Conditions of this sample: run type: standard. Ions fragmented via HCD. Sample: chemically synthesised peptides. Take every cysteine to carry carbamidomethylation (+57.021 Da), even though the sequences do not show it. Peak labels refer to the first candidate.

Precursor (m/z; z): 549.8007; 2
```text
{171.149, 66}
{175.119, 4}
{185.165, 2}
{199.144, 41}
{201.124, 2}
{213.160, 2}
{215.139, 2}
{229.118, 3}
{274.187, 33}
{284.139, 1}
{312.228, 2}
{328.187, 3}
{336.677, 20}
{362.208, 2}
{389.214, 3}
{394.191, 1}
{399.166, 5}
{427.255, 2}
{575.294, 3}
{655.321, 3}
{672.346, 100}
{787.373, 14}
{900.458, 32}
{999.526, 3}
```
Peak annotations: 171.149 a2, 175.119 y1, 185.165 internal-VL-CO, 199.144 b2, 201.124 internal-LD-CO, 213.160 internal-VL, 229.118 internal-LD, 274.187 y2, 284.139 internal-PW, 312.228 b3, 328.187 internal-VLD, 336.677 y5^2+, 389.214 y3, 394.191 y6^2+, 399.166 internal-DPW, 427.255 b4, 575.294 y4, 655.321 y5-NH3, 672.346 y5, 787.373 y6, 900.458 y7, 999.526 y8
Proposed sequence: VVLDPWDVR
Confidence: almost certain, 99%
Mods: none
Theoretical neutral mass: 1097.5869 Da
Share of listed intensity explained: 99%
Backbone bonds with an ion: 8 of 8